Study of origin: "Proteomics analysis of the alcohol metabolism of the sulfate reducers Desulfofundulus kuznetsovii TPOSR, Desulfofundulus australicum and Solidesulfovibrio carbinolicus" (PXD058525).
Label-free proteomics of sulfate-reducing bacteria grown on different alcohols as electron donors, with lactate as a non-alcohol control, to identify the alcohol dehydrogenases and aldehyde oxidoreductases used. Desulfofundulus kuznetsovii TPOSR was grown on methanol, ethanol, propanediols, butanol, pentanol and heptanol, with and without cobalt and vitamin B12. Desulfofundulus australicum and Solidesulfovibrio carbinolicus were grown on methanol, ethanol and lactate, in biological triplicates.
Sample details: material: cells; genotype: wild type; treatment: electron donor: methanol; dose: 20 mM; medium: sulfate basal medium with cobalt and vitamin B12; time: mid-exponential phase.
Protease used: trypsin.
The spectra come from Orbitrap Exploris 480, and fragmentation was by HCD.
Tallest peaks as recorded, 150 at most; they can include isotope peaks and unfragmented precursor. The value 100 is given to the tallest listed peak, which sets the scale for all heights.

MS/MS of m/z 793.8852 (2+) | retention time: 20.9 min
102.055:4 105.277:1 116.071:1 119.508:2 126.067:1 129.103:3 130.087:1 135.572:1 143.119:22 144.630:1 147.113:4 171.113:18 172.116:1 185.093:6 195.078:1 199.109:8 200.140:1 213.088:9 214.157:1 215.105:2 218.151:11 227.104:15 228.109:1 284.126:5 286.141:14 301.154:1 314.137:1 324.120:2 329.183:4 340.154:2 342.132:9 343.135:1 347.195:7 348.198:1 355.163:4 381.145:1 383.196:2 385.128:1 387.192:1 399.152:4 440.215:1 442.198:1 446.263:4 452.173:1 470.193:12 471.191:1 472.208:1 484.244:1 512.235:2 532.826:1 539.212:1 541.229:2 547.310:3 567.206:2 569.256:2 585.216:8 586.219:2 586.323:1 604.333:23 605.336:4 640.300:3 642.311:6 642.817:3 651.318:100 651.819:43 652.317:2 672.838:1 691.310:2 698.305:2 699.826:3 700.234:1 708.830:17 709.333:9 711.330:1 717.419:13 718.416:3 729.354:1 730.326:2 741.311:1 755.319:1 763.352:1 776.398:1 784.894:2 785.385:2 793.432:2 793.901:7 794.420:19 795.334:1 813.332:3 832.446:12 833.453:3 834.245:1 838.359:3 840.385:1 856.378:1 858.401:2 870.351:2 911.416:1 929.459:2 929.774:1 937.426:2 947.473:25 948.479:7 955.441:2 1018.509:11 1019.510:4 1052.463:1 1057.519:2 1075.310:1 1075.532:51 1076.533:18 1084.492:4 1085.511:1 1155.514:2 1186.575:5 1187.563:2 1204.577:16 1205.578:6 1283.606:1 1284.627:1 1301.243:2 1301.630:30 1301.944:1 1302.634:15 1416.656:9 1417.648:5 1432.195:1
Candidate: AVDPEGADDIGTVEAK
P(correct): 99%
Also possible: none found
Modified residues: none; Molecular formula: C66H107N17O28; Precursor mass error: +5.5 ppm; Intensity explained: 86%; Cleavages seen: 14 of 15; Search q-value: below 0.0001; Precursor neutral mass: 1585.756 Da; Order not shown by the fragments: A1-V2
Fragment annotation:
- 147.113: y1
- 218.151: y2
- 347.195: y3
- 446.263: y4
- 547.310: y5
- 604.333: y6
- 717.419: y7
- 832.446: y8
- 947.473: y9
- 1018.509: y10
- 1075.532: y11
- 1204.577: y12
- 1301.630: y13
- 651.318: y13^2+
- 1416.656: y14
- 708.830: y14^2+
- 171.113: b2
- 286.141: b3
- 383.196: b4
- 512.235: b5
- 569.256: b6
- 640.300: b7
- 755.319: b8
- 870.351: b9
- 129.103: y1-18
- 130.087: y1-17
- 200.140: y2-18
- 329.183: y3-18
- 586.323: y6-18
- 929.459: y9-18
- 1057.519: y11-18
- 1186.575: y12-18
- 1283.606: y13-18
- 642.311: y13-18^2+
- 699.826: y14-18^2+
- 143.119: a2
- 484.244: a5
- 185.093: internal-DP-28
- 199.109: internal-PE-28
- 213.088: internal-DP
- 215.105: internal-VD
- 227.104: internal-PE
- 284.126: internal-PEG
- 324.120: internal-DPE-18
- 342.132: internal-DPE
- 355.163: internal-PEGA
- 387.192: internal-DIGT
- 399.152: internal-DPEG
- 470.193: internal-PEGAD
- 585.216: internal-PEGADD
- 102.055: Imm-E
- 172.116: b2 M+1
- 228.109: internal-PE M+1
- 343.135: internal-DPE M+1
- 348.198: y3 M+1
- 586.219: internal-PEGADD M+1
- 605.336: y6 M+1
- 642.817: y13-18^2+ M+1
- 651.819: y13^2+ M+1
- 652.317: y13^2+ M+2
- 709.333: y14^2+ M+1
- 718.416: y7 M+1
- 833.453: y8 M+1
- 948.479: y9 M+1
- 1019.510: y10 M+1
- 1076.533: y11 M+1
- 1205.578: y12 M+1
- 1302.634: y13 M+1
- 1417.648: y14 M+1